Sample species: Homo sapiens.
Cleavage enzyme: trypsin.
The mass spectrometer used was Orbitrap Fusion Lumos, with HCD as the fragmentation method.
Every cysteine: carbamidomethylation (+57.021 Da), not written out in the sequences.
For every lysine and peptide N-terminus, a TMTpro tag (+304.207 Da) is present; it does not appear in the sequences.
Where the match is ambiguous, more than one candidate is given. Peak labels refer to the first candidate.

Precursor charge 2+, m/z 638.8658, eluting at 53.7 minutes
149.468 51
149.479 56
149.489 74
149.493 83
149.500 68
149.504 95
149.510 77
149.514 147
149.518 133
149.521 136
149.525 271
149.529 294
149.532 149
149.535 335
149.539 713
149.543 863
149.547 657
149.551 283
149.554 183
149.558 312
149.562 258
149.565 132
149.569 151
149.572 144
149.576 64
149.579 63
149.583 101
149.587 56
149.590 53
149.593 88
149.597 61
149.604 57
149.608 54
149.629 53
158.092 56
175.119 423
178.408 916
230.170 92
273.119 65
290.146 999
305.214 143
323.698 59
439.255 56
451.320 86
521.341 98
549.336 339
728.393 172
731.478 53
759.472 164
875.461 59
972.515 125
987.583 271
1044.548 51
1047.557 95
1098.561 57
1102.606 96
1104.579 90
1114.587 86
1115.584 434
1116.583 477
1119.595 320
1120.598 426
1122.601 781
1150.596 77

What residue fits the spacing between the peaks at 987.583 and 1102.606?
Subtraction gives 115.023, which matches the residue mass of aspartate (D) (115.027).

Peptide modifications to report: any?
No, none to report.

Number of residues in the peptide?
8 amino acid residues.

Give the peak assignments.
{"158.092": "y(1)-NH3", "175.119": "y(1)", "273.119": "y(2)-NH3", "290.146": "y(2)", "305.214": "tag ion", "439.255": "internal PIID", "521.341": "a(2)", "549.336": "b(2)", "728.393": "y(6)", "731.478": "a(4)", "759.472": "b(4)", "875.461": "y(7)", "987.583": "b(6)", "1102.606": "b(7)"}

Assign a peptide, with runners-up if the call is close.
PFPIIDDR 99%